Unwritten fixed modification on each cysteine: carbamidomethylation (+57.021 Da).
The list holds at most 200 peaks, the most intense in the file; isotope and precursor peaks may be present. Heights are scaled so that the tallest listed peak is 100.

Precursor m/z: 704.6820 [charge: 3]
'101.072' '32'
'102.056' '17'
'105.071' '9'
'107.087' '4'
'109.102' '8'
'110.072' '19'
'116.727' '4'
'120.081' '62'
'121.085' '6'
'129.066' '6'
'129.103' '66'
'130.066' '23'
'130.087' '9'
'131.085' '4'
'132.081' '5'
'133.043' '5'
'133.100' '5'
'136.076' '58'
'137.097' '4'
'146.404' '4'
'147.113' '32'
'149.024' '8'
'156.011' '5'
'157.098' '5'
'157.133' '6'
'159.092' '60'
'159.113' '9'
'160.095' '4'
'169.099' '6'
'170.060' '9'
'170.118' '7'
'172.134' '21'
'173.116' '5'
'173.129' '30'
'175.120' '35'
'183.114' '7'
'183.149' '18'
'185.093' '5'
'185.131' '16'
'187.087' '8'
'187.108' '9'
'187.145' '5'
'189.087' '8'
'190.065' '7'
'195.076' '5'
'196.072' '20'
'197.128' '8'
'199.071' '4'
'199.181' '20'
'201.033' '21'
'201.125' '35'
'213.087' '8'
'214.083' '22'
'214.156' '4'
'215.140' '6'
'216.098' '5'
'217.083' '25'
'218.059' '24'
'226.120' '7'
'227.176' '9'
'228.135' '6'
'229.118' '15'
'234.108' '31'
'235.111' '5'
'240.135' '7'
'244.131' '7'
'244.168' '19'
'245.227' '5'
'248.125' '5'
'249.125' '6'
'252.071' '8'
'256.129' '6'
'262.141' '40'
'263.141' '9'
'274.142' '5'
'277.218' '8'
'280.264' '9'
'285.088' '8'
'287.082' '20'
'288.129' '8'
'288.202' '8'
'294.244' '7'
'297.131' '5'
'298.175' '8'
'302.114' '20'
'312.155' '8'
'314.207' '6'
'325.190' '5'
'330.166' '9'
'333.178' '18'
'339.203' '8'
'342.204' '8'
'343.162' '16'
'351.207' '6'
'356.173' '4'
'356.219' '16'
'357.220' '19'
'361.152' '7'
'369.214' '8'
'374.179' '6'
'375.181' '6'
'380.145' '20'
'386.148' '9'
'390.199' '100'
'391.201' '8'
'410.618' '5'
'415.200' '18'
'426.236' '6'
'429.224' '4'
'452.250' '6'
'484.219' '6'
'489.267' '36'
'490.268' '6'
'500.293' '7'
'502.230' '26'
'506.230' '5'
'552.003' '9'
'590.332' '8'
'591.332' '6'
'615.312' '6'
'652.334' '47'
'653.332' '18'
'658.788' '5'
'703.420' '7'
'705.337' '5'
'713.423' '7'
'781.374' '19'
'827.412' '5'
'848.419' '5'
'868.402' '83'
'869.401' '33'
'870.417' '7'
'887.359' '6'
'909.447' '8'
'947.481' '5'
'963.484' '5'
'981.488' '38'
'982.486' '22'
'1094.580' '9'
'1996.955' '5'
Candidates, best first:
1) GCSVSLWDLLLSEYVGADK (99%)
PTMs: only the fixed ones
Monoisotopic mass: 2111.0245 Da
Mass error: -0.2 ppm
Intensity explained: 48%
Bonds covered: 11 of 18
From protein: Epiplakin (EPPK1, P58107)
Precursor neutral mass: 2111.024 Da
Identified fragments:
390.199  y4
868.402  y8
129.103  y1-H2O
159.092  imm. W
136.076  imm. Y
652.334  y6
262.141  y2
981.488  y9
489.267  y5
869.401  y8 isotope
147.113  y1
502.230  internal SLWD
218.059  b2
982.486  y9 isotope
380.145  internal SEY
287.082  b3-H2O
781.374  y7
415.200  internal LWD
333.178  y3
653.332  y6 isotope
102.056  imm. E
343.162  internal VGAD
330.166  internal LSE
386.148  b4-H2O
130.087  y1-NH3
1094.580  y10
391.201  internal YVGA
312.155  internal LSE-H2O
342.204  internal DLL
187.087  y4-NH3++
190.065  a2
244.131  y2-H2O
490.268  y5 isotope
314.207  internal LLS
228.135  internal VGA
256.129  internal SVS-H2O
963.484  y9-H2O
133.043  imm. C(cam)
274.142  internal SVS
160.095  imm. W isotope

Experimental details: organism=Homo sapiens. Recorded for this sample: strain: ZR-75-1; material: cultured breast cancer cells; health: breast carcinoma cell line; method: label-free LC-MS/MS, Q Exactive. For digestion, trypsin was used. Method used for fragmentation: HCD.